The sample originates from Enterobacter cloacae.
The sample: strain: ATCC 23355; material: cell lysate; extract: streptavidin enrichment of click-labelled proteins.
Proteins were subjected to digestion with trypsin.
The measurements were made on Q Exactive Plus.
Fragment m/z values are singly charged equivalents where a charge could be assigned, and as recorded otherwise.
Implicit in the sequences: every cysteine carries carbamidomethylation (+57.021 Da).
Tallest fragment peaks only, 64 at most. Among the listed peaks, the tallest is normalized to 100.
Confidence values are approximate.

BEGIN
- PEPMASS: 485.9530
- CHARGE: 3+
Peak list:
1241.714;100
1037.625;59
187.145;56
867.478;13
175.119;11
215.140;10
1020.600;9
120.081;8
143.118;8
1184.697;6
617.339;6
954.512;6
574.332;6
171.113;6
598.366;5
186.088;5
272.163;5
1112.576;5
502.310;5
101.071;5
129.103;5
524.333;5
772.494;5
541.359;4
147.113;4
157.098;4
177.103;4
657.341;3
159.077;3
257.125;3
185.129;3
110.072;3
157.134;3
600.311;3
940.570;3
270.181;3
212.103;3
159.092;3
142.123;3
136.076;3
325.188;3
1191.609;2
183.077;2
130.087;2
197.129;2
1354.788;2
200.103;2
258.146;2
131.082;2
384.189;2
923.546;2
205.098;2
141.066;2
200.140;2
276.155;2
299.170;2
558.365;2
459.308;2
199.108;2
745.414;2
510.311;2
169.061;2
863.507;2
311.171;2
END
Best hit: TIGFPTANIPLRR
Chance of being right: 99%
Close rivals: -
Elemental formula: C66H110N20O17
Calculated mass: 1454.8358 Da
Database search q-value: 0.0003
Observed mass: 1454.837 Da
Order not shown by the fragments: T6-I9, P10-R12
Ion assignments: 120.081: imm F | 143.118: int(IG-CO) | 171.113: int(IG) | 175.119: y1 | 177.103: int(GF-CO) | 186.088: int(AN) | 187.145: a2 | 197.129: b2-H2O | 199.108: int(PT) | 205.098: int(GF) | 215.140: b2 | 272.163: b3 | 299.170: int(ANI) | 325.188: int(NIP) | 384.189: int(PTAN) | 510.311: y9-H2O^2+ | 524.333: y4-NH3 | 541.359: y4 | 923.546: y8-NH3 | 940.570: y8 | 1020.600: y9-NH3 | 1037.625: y9 | 1184.697: y10 | 1241.714: y11 | 1354.788: y12